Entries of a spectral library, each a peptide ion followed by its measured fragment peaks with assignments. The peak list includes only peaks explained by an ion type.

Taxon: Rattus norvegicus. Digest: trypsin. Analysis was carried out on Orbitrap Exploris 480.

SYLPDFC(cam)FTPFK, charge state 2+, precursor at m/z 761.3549
120.081 [538] (F immonium)
129.102 [642] (y1-H2O)
136.076 [716] (Y immonium)
147.113 [260] (y1)
223.108 [999] (a2)
251.102 [558] (b2)
391.234 [186] (y3)
492.283 [124] (y4)
579.766 [177] (y9²⁺)
768.301 [94] (int. PDFC(cam)FT)
799.380 [107] (y6)
946.446 [185] (y7)
1061.476 [146] (y8)
1158.529 [365] (y9)
Match probability: 0.99

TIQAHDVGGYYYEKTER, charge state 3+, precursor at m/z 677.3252
136.076 [999] (Y immonium)
175.119 [265] (y1)
187.144 [618] (a2)
215.139 [118] (b2)
324.131 [57] (int. AHD)
343.198 [78] (b3)
405.209 [126] (y3)
413.209 [82] (y6²⁺)
533.304 [226] (y4)
662.347 [286] (y5)
666.319 [60] (b6)
765.390 [73] (b7)
825.410 [350] (y6)
879.435 [129] (b9)
899.910 [89] (y15-NH3²⁺)
988.472 [238] (y7)
1014.499 [52] (a10)
1042.494 [152] (b10)
1205.561 [52] (b11)
1208.552 [58] (y9)
1265.578 [191] (y10)
1364.648 [134] (y11)
1479.664 [58] (b13-H2O)
1479.674 [116] (y12)
1616.732 [216] (y13)
1687.766 [79] (y14)
1797.819 [54] (y15-H2O)
Match probability: 0.99

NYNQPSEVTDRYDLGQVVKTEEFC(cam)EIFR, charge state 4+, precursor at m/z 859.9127
120.081 [290] (F immonium)
136.076 [700] (Y immonium)
175.119 [245] (y1)
185.092 [82] (int. PS)
201.123 [104] (int. VT)
228.134 [92] (int. QV)
243.109 [390] (int. NQ)
250.119 [999] (a2)
278.113 [521] (b2)
392.156 [207] (b3)
520.215 [106] (b4)
724.344 [93] (y5)
871.413 [234] (y6)
1000.449 [212] (y7)
1129.498 [285] (y8)
1230.545 [662] (y9)
1358.641 [622] (y10)
1457.705 [317] (y11)
1556.777 [85] (y12)
1854.935 [107] (y15)
2820.366 [91] (y23)
2917.407 [494] (y24)
3027.448 [127] (y25-H2O)
3142.493 [76] (y26-NH3)
3159.506 [122] (y26)
Match probability: 0.90